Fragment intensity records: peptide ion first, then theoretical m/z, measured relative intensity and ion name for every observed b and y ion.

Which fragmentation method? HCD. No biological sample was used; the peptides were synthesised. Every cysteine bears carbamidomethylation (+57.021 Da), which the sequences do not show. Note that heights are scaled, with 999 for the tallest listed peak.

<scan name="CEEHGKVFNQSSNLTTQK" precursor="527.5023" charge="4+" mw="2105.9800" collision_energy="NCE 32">
<mz_values>147.1128 239.1370 275.1714 278.5946 290.0805 295.6790 367.8309 371.1529 376.2191 410.5171 419.1231 439.5278 477.2667 494.2213 551.2427 556.1820 590.3508 615.2720 658.7880 702.3041 704.3937 741.2985 759.3255 791.4258 815.8676 840.3669 878.4578 987.4353</mz_values>
<intensity_values>180 20 160 30 130 30 70 20 639 80 70 90 999 160 210 80 360 170 150 70 320 110 330 350 40 30 140 60</intensity_values>
<annotation>"y1" "y4 2+" "y2" "b4 2+" "b2" "y5 2+" "b9 3+" "b6 2+" "y3" "b10 3+" "b3" "b11 3+" "y4" "b8 2+" "b9 2+" "b4" "y5" "b10 2+" "b11 2+" "b12 2+" "y6" "b6" "b13 2+" "y7" "b14 2+" "b7" "y8" "b8"</annotation>
</scan>

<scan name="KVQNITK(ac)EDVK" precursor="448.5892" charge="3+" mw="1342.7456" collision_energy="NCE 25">
<mz_values>147.1128 228.1707 246.1812 330.6818 342.7056 356.2292 361.2082 381.2056 437.7477 470.2722 490.2508 549.7931 583.3562 660.3563 684.4039 761.4039</mz_values>
<intensity_values>160 60 320 30 160 100 60 150 30 589 280 20 350 919 90 999</intensity_values>
<annotation>"y1" "b2" "y2" "y5 2+" "b6 2+" "b3" "y3" "y6 2+" "y7 2+" "b4" "y4" "b9 2+" "b5" "y5" "b6" "y6"</annotation>
</scan>

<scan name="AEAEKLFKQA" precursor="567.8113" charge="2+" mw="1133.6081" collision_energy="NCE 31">
<mz_values>201.0870 218.1135 272.1241 346.2085 367.7316 401.1667 432.2529 459.2582 467.7715 493.2769 523.2875 529.2617 532.2928 606.3610 642.3457 734.4559 789.4141 863.4985 917.5091 934.5356 1063.5782</mz_values>
<intensity_values>999 230 210 180 50 130 40 80 340 120 340 70 220 130 280 190 310 130 290 320 20</intensity_values>
<annotation>"b2" "y2" "b3" "y3" "y6 2+" "b4" "y7 2+" "b8 2+" "y8 2+" "y4" "b9 2+" "b5" "y9 2+" "y5" "b6" "y6" "b7" "y7" "b8" "y8" "y9"</annotation>
</scan>

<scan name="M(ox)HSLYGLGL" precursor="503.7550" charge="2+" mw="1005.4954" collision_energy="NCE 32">
<mz_values>132.1019 189.1234 285.1016 302.2074 372.1336 485.2177 648.2810 705.3025 818.3865 875.4080</mz_values>
<intensity_values>739 999 330 60 170 180 140 669 290 180</intensity_values>
<annotation>"y1" "y2" "b2" "y3" "b3" "b4" "b5" "b6" "b7" "b8"</annotation>
</scan>

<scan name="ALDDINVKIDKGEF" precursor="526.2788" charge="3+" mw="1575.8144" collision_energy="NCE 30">
<mz_values>166.0863 185.1284 300.1554 418.7292 480.2453 525.2849 581.8270 595.2722 639.3405 696.8539 708.3563 753.3959 836.4512 935.5197 1049.5626</mz_values>
<intensity_values>40 160 20 10 30 70 130 50 150 999 70 120 120 40 50</intensity_values>
<annotation>"y1" "b2" "b3" "y7 2+" "y4" "y9 2+" "y10 2+" "y5" "y11 2+" "y12 2+" "y6" "y13 2+" "y7" "y8" "y9"</annotation>
</scan>

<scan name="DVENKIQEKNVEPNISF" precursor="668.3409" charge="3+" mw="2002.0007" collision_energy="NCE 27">
<mz_values>166.0863 215.1026 253.1183 344.1452 366.2024 458.1881 577.2980 586.2831 599.8068 649.3409 699.3672 713.8622 762.3887 805.4091 819.4101 827.4258 875.9521 894.9600 919.4520 956.4683 1084.5634 1426.7173</mz_values>
<intensity_values>609 130 829 50 20 30 80 40 20 40 90 360 60 20 999 70 360 20 110 50 20 20</intensity_values>
<annotation>"y1" "b2" "y2" "b3" "y3" "b4" "y5" "b5" "b10 2+" "b11 2+" "b6" "b12 2+" "b13 2+" "y7" "b14 2+" "b7" "b15 2+" "y15 2+" "y8" "b8" "b9" "b12"</annotation>
</scan>

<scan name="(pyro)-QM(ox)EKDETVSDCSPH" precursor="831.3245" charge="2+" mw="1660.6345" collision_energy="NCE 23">
<mz_values>156.0768 253.1295 259.0747 340.1616 388.1173 500.1922 516.2123 615.2191 631.2392 637.7695 702.2512 760.2818 801.3196 861.3295 902.3672 960.3979 1031.4098 1047.4299 1146.4368 1162.4569 1322.4875 1409.5195</mz_values>
<intensity_values>190 869 50 180 40 579 100 200 220 250 999 230 270 140 300 350 160 70 260 280 60 200</intensity_values>
<annotation>"y1" "y2" "b2" "y3" "b3" "y4" "b4" "y5" "b5" "y11 2+" "y6" "b6" "y7" "b7" "y8" "b8" "y9" "b9" "y10" "b10" "b11" "b12"</annotation>
</scan>

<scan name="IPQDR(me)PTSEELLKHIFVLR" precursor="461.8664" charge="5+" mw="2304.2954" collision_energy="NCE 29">
<mz_values>175.1190 288.2030 324.2156 380.2535 387.2714 392.7451 456.7925 513.3345 534.3398 553.6335 569.8766 584.2856 618.0316 634.3979 640.8277 647.4239 656.3740 698.9192 699.0601 784.4828 829.9467 912.5778 1167.5641 1280.6481</mz_values>
<intensity_values>200 180 30 110 519 789 180 170 999 430 140 340 50 60 40 589 350 50 649 440 40 110 120 90</intensity_values>
<annotation>"y1" "y2" "y5 2+" "y9 3+" "y3" "y6 2+" "y7 2+" "y8 2+" "y4" "b14 3+" "y9 2+" "b10 2+" "y15 3+" "y10 2+" "b11 2+" "y5" "y16 3+" "y11 2+" "y17 3+" "y6" "b14 2+" "y7" "b10" "b11"</annotation>
</scan>

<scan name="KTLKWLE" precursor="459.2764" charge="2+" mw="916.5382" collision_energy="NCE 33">
<mz_values>148.0604 230.1499 261.1445 329.2078 343.2340 385.7498 447.2238 471.3289 575.3188 657.4083 688.4028 770.4923 789.4505</mz_values>
<intensity_values>999 285 642 71 571 214 285 285 785 285 571 143 713</intensity_values>
<annotation>"y1" "b2" "y2" "b5 2+" "b3" "b6 2+" "y3" "b4" "y4" "b5" "y5" "b6" "y6"</annotation>
</scan>

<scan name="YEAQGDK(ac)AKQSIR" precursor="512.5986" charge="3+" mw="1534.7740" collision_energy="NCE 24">
<mz_values>293.1132 364.1503 436.7693 494.2827 503.2936 522.7935 586.8228 622.3413 686.8626 1044.5796</mz_values>
<intensity_values>220 30 20 10 10 150 130 999 180 10</intensity_values>
<annotation>"b2" "b3" "y7 2+" "y8 2+" "y4" "y9 2+" "y10 2+" "y11 2+" "y12 2+" "y9"</annotation>
</scan>

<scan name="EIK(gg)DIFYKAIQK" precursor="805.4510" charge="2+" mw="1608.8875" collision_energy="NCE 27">
<mz_values>147.1128 275.1714 388.2554 459.2926 485.2718 587.3875 684.3877 750.4509 897.5193 1010.6033 1125.6302 1222.6466 1335.7307 1367.7682 1463.7893</mz_values>
<intensity_values>280 470 180 290 340 220 999 310 559 370 809 190 420 200 230</intensity_values>
<annotation>"y1" "y2" "y3" "y4" "b3" "y5" "y10 2+" "y6" "y7" "y8" "y9" "b9" "b10" "y10" "b11"</annotation>
</scan>

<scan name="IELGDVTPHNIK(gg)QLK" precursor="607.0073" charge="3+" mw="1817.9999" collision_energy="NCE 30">
<mz_values>147.1128 243.1339 260.1969 356.2180 388.2554 497.7932 546.3196 596.8435 630.3933 646.3777 703.8912 716.3832 732.4019 743.4774 788.9439 853.4652 857.5203 994.5792 1091.6320 1192.6797</mz_values>
<intensity_values>130 809 70 40 50 120 490 180 80 160 90 70 669 60 999 370 110 60 519 70</intensity_values>
<annotation>"y1" "b2" "y2" "b3" "y3" "y7 2+" "y8 2+" "y9 2+" "y4" "y10 2+" "y11 2+" "b12 2+" "y12 2+" "y5" "y13 2+" "y14 2+" "y6" "y7" "y8" "y9"</annotation>
</scan>

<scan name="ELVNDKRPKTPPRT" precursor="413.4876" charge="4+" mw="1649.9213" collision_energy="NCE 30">
<mz_values>120.0655 235.6397 243.1339 276.1666 286.1635 360.8927 373.2194 399.2350 437.2494 459.2613 470.2722 476.7880 507.9669 511.2950 540.8354 571.3198 598.3489 655.3704 704.9046 796.4676</mz_values>
<intensity_values>20 270 10 30 20 70 569 50 450 20 999 50 60 10 180 50 140 190 10 20</intensity_values>
<annotation>"y1" "y4 2+" "b2" "y2" "y5 2+" "y9 3+" "y3" "y10 3+" "y11 3+" "b12 3+" "y4" "y8 2+" "y13 3+" "b13 3+" "y9 2+" "y5" "y10 2+" "y11 2+" "y12 2+" "y7"</annotation>
</scan>